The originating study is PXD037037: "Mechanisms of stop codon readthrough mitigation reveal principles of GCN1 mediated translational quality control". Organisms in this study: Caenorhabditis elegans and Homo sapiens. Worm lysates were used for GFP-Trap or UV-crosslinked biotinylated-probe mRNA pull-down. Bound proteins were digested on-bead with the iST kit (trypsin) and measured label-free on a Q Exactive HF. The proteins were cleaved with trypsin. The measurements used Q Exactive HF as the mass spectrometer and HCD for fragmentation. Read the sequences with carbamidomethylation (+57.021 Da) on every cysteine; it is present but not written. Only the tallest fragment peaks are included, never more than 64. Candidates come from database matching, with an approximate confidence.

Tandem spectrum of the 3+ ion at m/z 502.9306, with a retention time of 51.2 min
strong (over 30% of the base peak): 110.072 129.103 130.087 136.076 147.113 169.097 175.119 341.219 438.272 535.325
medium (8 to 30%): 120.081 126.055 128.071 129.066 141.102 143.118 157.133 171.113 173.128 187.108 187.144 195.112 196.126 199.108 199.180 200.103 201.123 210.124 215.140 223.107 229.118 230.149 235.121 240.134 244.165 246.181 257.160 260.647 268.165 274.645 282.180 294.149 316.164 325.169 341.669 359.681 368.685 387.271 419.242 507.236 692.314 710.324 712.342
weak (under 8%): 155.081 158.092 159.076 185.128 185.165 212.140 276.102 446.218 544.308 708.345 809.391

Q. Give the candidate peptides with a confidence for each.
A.
1. TPPHNYVYPPPPK 0.99

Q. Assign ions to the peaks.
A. 110.07 (immonium H), 129.10 (y1-18), 130.09 (y1-17), 136.08 (immonium Y), 147.11 (y1), 171.11 (y3^2+), 199.11 (b2), 244.17 (y2), 268.17 (y5^2+), 341.22 (y3), 438.27 (y4), 446.22 (int. PPHN), 535.33 (y5), 692.31 (b6-18), 708.35 (int. PPHNYV), 710.32 (b6), 809.39 (b7)

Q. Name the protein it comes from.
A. PB1 domain-containing protein (hpo-35, Q93726, Caenorhabditis elegans), residues 672 to 684.